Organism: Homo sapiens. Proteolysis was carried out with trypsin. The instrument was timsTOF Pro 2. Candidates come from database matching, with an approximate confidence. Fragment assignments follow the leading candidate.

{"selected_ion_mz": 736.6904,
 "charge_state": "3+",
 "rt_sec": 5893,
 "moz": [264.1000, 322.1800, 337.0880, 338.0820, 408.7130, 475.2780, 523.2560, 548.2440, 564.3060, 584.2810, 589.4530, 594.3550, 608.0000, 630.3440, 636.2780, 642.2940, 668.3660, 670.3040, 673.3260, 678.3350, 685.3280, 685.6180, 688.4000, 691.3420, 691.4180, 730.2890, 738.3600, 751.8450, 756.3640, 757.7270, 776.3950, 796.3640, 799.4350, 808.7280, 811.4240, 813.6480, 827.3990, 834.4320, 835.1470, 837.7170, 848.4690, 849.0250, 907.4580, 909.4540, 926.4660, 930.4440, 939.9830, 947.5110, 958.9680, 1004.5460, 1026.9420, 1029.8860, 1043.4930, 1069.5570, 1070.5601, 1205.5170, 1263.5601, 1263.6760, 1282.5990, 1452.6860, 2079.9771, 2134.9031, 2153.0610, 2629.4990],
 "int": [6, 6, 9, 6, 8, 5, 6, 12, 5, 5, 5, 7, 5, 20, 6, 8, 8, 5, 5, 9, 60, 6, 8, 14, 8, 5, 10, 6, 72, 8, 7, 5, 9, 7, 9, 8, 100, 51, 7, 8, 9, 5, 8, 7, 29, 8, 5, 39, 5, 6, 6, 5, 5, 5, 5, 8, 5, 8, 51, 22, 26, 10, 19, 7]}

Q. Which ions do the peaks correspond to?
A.
mz,ion
322.18,y2
685.33,y5
756.36,y6
827.40,y7
926.47,y8
958.97,y17²⁺
2079.98,y18
834.43,b8
947.51,b9
1004.55,b10
584.28,b11²⁺
1282.60,b12
691.34,b13²⁺
1452.69,b14
738.36,y6-H2O
909.45,y8-NH3
408.71,b8-H2O²⁺

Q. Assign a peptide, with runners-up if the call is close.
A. AGYTDKVVIGM(+31.99)DVAASEFFR (prob. 0.90)

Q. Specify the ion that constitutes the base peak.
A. The m/z 827.3990 peak is y7, meaning the last 7 residues (AASEFFR), charge 1+.

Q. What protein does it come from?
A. Alpha-enolase (ENO1, P06733), residues 234 to 253.